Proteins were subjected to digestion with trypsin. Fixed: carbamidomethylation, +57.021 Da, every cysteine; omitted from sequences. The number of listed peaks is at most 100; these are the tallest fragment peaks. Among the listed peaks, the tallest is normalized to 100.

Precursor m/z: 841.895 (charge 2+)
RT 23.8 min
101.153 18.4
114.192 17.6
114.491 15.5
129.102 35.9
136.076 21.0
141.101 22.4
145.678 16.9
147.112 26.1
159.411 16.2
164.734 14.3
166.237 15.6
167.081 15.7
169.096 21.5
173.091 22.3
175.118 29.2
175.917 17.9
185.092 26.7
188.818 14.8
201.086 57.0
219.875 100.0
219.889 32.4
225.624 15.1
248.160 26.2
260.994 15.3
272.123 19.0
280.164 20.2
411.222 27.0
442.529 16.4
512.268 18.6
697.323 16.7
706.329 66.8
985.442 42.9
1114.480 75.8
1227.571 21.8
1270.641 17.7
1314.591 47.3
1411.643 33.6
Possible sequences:
1) AEAPSLEEQTDTYTK	high, 99%
Molecular formula: C71H111N17O30
Calculated mass: 1681.7683 Da
Explained intensity: 62%
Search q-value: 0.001
Measured neutral mass: 1681.775 Da
Matched peaks:
1114.480 → y9
706.329 → y12++
201.086 → b2
1314.591 → y11
985.442 → y8
129.102 → y1-H2O
1411.643 → y12
411.222 → y3
185.092 → int. PS
248.160 → y2
147.112 → y1
141.101 → int. AP-CO
173.091 → a2
1227.571 → y10
169.096 → int. AP
136.076 → Y immonium
272.123 → b3
512.268 → y4
697.323 → y12-H2O++
167.081 → int. PS-H2O